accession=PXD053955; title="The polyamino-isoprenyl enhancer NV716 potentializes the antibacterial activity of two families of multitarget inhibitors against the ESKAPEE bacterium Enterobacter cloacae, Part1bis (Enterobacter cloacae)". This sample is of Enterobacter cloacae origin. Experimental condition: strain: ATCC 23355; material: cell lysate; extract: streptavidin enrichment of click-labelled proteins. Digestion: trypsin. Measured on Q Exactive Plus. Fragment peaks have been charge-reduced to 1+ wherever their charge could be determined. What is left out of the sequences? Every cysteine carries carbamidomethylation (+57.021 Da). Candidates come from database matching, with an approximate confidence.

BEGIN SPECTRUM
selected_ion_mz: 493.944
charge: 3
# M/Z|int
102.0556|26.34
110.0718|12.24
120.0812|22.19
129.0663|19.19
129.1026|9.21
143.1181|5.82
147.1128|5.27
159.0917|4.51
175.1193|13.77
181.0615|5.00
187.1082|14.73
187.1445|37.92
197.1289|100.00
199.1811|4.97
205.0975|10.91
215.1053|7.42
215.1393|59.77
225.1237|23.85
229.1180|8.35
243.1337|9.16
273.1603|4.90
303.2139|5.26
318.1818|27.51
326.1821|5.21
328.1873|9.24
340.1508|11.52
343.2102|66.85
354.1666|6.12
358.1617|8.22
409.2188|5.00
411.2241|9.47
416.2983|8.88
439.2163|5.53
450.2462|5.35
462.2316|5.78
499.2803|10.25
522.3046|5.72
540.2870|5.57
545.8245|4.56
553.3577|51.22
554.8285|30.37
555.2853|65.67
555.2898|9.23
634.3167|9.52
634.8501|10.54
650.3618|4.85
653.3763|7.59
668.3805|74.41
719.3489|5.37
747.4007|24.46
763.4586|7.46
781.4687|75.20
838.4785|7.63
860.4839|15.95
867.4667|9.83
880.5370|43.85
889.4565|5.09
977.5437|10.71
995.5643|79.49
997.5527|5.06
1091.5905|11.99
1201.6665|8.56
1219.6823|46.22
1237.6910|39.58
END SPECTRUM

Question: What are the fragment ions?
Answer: 147.1128 (y1 +K), 303.2139 (y2 +R), 416.2983 (y3 +L), 553.3577 (y4 +H), 668.3805 (y5 +D), 781.4687 (y6 +L), 880.5370 (y7 +V), 995.5643 (y8 +D), 554.8285 (y9^2 +L), 1237.6910 (y10 +E), 243.1337 (b2 +EI), 129.1026 (y1-H2O), 326.1821 (y5-NH3^2), 763.4586 (y6-H2O), 545.8245 (y9-H2O^2), 1219.6823 (y10-H2O), 225.1237 (b2-H2O), 354.1666 (b3-H2O), 102.0556 (a1), 215.1393 (a2), 229.1180 (int. LD), 328.1873 (int. LDV), 340.1508 (int. ELD-H2O), 358.1617 (int. ELD), 110.0718 (imm. H)

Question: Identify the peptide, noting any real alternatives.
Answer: EIELDVLDHLRK (99%)